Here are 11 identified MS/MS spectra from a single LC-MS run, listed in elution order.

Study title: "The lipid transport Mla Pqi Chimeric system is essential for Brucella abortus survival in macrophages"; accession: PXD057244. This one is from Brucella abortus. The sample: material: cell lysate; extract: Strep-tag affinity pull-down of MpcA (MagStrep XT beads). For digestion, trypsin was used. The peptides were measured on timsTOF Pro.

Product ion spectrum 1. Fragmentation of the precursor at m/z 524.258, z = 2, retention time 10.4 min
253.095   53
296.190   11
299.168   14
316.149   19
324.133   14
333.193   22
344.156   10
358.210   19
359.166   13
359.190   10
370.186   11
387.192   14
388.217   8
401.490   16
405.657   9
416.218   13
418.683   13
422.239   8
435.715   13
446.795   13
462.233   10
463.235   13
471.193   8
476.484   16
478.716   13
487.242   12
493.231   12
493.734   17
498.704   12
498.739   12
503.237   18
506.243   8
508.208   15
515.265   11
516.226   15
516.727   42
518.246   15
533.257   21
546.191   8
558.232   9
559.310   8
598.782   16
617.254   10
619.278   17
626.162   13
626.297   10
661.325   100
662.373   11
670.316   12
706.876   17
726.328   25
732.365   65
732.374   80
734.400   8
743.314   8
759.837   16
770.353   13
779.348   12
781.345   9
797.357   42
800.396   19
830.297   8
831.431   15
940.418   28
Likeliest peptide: TDVAQAEASR [confident, 99%]
Chemical formula: C41H70N14O18
Calculated mass: 1046.4993 Da
Intensity explained: 24%
Bond coverage: 5 of 9
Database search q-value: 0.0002
Ion assignments: 316.15 b3+, 333.19 y3+, 359.19 a4+, 387.19 b4+, 416.22 y8++, 462.23 y4+, 515.27 y5-H2O+, 661.33 y6+, 732.37 y7+, 831.43 y8+

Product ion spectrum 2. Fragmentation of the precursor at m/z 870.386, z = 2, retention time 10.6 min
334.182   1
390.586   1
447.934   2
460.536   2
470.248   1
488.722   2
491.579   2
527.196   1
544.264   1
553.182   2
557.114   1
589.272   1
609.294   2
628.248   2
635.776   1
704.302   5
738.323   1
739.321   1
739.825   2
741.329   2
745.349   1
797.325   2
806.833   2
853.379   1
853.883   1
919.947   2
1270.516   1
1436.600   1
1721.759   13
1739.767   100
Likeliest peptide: EREESIEEMHHADK [fairly confident, 90%]
Chemical formula: C70H110N22O28S
Calculated mass: 1738.7581 Da
Intensity explained: 72%
Bond coverage: 5 of 13
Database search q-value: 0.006
Ion assignments: 589.27 y5-H2O+, 635.78 b10++, 704.30 b11++, 738.32 y6+, 739.83 b12++, 797.33 b13++, 1270.52 b10+, 1436.60 y12-H2O+, 1739.77 prec+

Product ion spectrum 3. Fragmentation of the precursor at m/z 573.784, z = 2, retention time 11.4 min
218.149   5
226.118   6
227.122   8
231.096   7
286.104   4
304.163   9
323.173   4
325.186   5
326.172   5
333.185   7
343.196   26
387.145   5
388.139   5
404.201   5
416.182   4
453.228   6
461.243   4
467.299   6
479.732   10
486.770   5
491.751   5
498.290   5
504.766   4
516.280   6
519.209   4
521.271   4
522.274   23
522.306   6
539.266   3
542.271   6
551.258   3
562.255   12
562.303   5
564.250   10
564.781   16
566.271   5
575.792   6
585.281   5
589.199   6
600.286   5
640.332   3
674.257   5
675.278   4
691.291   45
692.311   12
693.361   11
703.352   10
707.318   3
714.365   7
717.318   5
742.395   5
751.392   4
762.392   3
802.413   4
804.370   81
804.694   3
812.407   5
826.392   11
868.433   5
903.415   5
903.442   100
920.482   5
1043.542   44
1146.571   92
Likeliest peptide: DKVLEEEER [confident, 99%]
Chemical formula: C47H79N13O20
Calculated mass: 1145.5564 Da
Intensity explained: 58%
Bond coverage: 7 of 8
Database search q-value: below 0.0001
Ion assignments: 226.12 b2-H2O+, 304.16 y2+, 325.19 b3-H2O+, 326.17 b3-NH3+, 343.20 b3+, 416.18 y3-NH3+, 516.28 y8++, 562.26 y4+, 564.78 prec-H2O++, 674.26 y5-NH3+, 691.29 y5+, 714.37 b6+, 804.37 y6+, 826.39 b7-NH3+, 903.44 y7+, 1146.57 prec+

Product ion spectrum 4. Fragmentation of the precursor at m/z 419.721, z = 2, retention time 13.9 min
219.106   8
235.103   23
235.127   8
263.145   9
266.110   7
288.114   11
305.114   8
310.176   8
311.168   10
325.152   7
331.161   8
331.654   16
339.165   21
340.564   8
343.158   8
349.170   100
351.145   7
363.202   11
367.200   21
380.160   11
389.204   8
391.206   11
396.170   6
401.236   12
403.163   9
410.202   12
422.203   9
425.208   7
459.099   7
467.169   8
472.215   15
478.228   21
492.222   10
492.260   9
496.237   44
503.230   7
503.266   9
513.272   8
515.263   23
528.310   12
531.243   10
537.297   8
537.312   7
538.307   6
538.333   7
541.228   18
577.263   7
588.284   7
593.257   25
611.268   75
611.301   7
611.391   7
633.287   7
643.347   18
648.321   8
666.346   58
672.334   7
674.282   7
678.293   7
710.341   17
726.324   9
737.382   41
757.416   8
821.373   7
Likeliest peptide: TAEGLGYK [fairly confident, 90%]
Chemical formula: C37H59N9O13
Calculated mass: 837.4232 Da
Intensity explained: 14%
Bond coverage: 4 of 7
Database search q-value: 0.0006
Ion assignments: 310.18 y2+, 367.20 y3+, 666.35 y6+, 737.38 y7+

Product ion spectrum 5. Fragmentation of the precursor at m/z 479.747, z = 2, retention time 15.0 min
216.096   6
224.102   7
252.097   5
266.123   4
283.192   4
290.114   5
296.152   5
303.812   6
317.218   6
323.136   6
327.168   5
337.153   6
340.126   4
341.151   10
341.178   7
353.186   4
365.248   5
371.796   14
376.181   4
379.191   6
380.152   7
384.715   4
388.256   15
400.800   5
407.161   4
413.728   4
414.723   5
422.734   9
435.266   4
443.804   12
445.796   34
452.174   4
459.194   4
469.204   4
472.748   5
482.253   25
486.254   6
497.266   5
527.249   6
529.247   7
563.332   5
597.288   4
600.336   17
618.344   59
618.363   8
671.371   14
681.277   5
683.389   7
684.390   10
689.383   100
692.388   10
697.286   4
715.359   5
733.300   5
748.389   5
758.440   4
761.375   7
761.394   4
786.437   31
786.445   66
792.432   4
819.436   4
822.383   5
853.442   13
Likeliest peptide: DGPAETAGLK [confident, 99%]
Chemical formula: C40H67N11O16
Calculated mass: 957.4767 Da
Intensity explained: 39%
Bond coverage: 5 of 9
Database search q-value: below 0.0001
Ion assignments: 252.10 b3-H2O+, 317.22 y3+, 323.14 b4-H2O+, 384.72 y8-H2O++, 388.26 y4+, 452.17 b5-H2O+, 527.25 internal PAETAG, 600.34 y6-H2O+, 618.34 y6+, 671.37 y7-H2O+, 689.38 y7+, 786.44 y8+

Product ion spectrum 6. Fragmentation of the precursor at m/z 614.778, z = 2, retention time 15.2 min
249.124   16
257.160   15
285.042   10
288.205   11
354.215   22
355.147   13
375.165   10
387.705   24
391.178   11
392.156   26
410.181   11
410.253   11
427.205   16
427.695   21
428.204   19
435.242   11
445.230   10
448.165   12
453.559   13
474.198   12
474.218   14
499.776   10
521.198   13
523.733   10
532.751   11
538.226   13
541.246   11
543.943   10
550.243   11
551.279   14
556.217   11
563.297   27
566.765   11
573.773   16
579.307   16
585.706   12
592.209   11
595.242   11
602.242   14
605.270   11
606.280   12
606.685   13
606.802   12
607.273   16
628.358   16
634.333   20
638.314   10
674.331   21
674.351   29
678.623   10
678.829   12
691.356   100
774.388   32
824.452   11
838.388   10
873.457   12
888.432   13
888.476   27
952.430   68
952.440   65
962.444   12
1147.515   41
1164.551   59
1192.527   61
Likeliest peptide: FENM[Oxidation]GAQM[Oxidation]LR [confident, 99%]
Chemical formula: C50H81N15O17S2
Calculated mass: 1227.5376 Da
Intensity explained: 29%
Bond coverage: 8 of 9
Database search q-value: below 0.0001
Ion assignments: 249.12 a2+, 288.21 y2+, 435.24 y3+, 474.20 b4-CH4SO+, 541.25 y9++, 563.30 y4+, 634.33 y5+, 674.33 y6-NH3+, 691.36 y6+, 774.39 y7-CH4SO+, 838.39 y7+, 888.43 y8-CH4SO+, 952.43 y8+

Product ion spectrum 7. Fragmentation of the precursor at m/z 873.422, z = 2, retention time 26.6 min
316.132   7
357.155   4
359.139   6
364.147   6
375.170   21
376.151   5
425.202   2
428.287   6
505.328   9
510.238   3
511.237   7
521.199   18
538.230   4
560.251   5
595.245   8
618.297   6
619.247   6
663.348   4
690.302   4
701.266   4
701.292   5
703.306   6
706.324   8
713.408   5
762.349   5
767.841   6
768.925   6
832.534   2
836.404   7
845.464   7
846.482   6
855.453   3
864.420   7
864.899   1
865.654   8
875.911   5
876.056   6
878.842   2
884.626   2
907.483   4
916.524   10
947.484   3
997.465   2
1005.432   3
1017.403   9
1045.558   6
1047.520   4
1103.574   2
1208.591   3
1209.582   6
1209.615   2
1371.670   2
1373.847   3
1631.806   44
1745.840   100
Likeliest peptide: NPYYYEADQVKIDK [fairly confident, 90%]
Chemical formula: C80H116N18O26
Calculated mass: 1744.8308 Da
Intensity explained: 55%
Bond coverage: 6 of 13
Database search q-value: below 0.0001
Ion assignments: 357.16 b3-H2O+, 375.17 b3+, 510.24 a4+, 521.20 b4-NH3+, 538.23 b4+, 701.29 b5+, 713.41 y6-NH3+, 845.46 y7+, 864.42 prec-H2O++, 864.90 prec-NH3++, 916.52 y8+, 1045.56 y9+, 1371.67 y11+, 1631.81 y13+, 1745.84 prec+

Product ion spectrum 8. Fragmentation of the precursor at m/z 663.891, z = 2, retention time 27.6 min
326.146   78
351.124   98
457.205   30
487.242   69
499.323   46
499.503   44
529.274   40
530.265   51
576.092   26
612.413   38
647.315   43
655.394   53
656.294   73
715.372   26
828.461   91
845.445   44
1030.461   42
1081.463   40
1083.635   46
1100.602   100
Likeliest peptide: KVSAIISVPGEAR [fairly confident, 90%]
Chemical formula: C58H103N17O18
Calculated mass: 1325.7667 Da
Intensity explained: 22%
Bond coverage: 3 of 12
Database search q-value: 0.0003
Ion assignments: 499.32 b5+, 529.27 y5+, 612.41 b6+, 715.37 y7+, 828.46 y8+

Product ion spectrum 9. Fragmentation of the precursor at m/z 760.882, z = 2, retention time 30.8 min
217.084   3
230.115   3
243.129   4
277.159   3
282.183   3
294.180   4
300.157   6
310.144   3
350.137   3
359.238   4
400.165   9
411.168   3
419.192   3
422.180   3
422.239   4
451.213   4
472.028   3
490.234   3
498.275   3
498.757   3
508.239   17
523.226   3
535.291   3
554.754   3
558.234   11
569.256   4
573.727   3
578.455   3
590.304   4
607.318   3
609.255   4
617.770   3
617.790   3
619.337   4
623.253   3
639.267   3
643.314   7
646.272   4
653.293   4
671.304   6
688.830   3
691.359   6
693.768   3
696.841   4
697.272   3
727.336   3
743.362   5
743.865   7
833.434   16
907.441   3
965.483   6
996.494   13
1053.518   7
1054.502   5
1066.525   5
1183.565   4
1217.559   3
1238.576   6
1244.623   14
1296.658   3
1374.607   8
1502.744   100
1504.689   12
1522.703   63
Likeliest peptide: QPLEGYAATC[Carbamidomethyl]AALR [confident, 99%]
Chemical formula: C65H105N19O21S
Calculated mass: 1519.7453 Da
Intensity explained: 18%
Bond coverage: 7 of 13
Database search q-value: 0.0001
Ion assignments: 359.24 y3+, 451.21 b4-NH3+, 490.23 y9-NH3++, 498.76 y9++, 508.24 b5-NH3+, 590.30 y5+, 671.30 b6-NH3+, 691.36 y6+, 696.84 y13++, 833.43 y8+, 996.49 y9+, 1053.52 y10+
Further peaks fit a co-eluting peptide: FHDGTPFDC[Carbamidomethyl]SIVK/2 at m/z 761.85, with 400.17 b3+, 558.23 b5+, 965.48 y8+, 1066.53 y9+, 1238.58 y11+

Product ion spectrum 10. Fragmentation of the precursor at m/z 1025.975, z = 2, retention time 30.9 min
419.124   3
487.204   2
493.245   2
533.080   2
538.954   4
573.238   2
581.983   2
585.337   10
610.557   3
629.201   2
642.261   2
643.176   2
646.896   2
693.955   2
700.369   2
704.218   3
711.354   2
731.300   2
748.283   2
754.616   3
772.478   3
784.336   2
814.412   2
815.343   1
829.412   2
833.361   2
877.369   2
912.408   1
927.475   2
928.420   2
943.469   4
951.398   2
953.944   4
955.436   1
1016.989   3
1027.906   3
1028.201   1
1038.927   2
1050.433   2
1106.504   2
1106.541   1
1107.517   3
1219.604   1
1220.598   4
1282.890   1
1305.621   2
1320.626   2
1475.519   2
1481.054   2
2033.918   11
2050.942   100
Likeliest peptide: LGDMDQATIYNEDPAAQAK [fairly confident, 90%]
Chemical formula: C86H135N23O33S
Calculated mass: 2049.9313 Da
Intensity explained: 55%
Bond coverage: 6 of 18
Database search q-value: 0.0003
Ion assignments: 585.34 y6+, 642.26 b6-H2O+, 700.37 y7+, 731.30 b7+, 829.41 y8+, 928.42 b9-NH3+, 1106.50 y10+, 1219.60 y11+, 1320.63 y12+, 2050.94 prec+

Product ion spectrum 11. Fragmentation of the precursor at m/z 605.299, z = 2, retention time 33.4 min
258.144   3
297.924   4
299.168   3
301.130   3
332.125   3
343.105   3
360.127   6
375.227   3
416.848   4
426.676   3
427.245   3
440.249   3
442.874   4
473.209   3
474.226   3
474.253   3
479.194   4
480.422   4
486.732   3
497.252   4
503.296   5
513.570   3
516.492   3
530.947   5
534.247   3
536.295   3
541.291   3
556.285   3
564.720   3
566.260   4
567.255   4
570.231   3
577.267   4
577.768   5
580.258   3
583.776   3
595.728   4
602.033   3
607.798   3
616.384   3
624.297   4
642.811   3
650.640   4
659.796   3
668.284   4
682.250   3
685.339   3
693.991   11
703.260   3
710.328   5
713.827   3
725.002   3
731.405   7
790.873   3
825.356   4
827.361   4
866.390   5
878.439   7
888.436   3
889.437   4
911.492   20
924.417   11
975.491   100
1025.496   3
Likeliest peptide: FSPM[Oxidation]DIAGISR [confident, 98%]
Chemical formula: C52H84N14O17S
Calculated mass: 1208.5860 Da
Intensity explained: 43%
Bond coverage: 5 of 10
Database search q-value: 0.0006
Ion assignments: 258.14 internal GIS, 332.13 internal SPM[Oxidation], 473.21 internal PM[Oxidation]DI, 479.19 b4+, 503.30 y5+, 616.38 y6+, 731.41 y7+, 878.44 y8+, 911.49 y9-CH4SO+, 975.49 y9+